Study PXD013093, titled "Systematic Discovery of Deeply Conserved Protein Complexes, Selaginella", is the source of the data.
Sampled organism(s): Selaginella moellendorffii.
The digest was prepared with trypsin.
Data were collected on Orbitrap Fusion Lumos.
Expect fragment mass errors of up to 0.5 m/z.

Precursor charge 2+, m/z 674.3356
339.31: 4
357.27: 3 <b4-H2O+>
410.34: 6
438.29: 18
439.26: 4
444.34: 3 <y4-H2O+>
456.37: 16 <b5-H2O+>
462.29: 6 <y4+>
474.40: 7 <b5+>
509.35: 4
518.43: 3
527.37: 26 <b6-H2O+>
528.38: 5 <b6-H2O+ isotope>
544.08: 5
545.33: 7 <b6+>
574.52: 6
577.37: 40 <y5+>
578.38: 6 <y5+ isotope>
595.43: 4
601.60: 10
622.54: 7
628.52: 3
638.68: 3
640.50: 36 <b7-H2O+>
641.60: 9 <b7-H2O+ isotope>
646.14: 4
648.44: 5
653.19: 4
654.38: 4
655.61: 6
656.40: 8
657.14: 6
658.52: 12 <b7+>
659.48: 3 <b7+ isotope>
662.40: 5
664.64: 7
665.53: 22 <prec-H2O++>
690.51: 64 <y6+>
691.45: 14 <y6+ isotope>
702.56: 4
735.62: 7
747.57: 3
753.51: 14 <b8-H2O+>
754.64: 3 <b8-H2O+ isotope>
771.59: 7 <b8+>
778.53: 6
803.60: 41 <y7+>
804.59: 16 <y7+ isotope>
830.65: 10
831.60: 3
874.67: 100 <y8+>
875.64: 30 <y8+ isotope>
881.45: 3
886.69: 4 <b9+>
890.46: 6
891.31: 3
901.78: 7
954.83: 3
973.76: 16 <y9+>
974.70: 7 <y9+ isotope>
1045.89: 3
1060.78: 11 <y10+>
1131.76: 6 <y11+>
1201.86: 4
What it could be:
  ESASVAILDEGEK 0.99
Elemental formula: C56H94N14O24
Bond coverage: 8 of 12
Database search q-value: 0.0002
Measured neutral mass: 1346.657 Da
Residues the ladder does not order: E1-S2, E10-K13